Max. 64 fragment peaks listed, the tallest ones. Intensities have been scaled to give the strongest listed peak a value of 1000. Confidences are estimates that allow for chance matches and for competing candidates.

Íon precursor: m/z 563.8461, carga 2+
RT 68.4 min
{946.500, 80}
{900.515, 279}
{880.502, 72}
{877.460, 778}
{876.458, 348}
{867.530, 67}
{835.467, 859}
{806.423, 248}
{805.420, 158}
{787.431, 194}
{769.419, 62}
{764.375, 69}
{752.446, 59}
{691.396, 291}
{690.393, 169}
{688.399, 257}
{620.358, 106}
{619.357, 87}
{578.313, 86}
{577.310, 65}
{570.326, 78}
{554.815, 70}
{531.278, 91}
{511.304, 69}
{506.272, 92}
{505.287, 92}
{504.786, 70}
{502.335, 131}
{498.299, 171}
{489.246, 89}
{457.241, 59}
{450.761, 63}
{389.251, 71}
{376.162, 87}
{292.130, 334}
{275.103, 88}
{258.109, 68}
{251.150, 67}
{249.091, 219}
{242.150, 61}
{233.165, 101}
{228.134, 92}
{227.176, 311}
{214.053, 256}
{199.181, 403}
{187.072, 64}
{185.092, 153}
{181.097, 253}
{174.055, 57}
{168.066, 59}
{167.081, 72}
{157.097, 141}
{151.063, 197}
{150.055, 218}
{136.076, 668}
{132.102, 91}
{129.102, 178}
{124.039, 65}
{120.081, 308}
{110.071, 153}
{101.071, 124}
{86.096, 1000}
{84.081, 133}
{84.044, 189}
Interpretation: LLINDKVAQL (confidence 90%)
Mods: none; Chemical formula: C51H91N13O15; Theoretical neutral mass: 1125.6758 Da; Mass error: +1.7 ppm; Cleavages seen: 4 of 9; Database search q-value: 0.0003
Assignments:
Imm-Q-NH3: 84.044
Imm-K-NH3: 84.081
Imm-L/I: 86.096
Imm-Q: 101.071
y1: 132.102
a2: 199.181
b2: 227.176
y2-H2O: 242.150
y8++: 450.761
int(NDKV): 457.241
b9++: 498.299
y7-H2O: 769.419
y7: 787.431
b8: 867.530
y8: 900.515
Likely interfering peptide: YQFGEIRTI/2 at m/z 563.80, with b2 292.130, y3 389.251, y4 502.335, y6 688.399, y7 835.467

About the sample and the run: The specimen is from Homo sapiens. Sample conditions: run type: fraction series; strain: SK-N-MC expressing HLA-A*02:01; material: cells; health: Ewing sarcoma; treatment: interferon gamma; dose: 100 IU/mL; time: 24 h; extract: HLA class I peptides (bb7.2 immunoprecipitation); fraction: 3. Note that the peptides were measured with no protease digestion. Acquisition details: instrument Orbitrap Fusion, fragmentation HCD.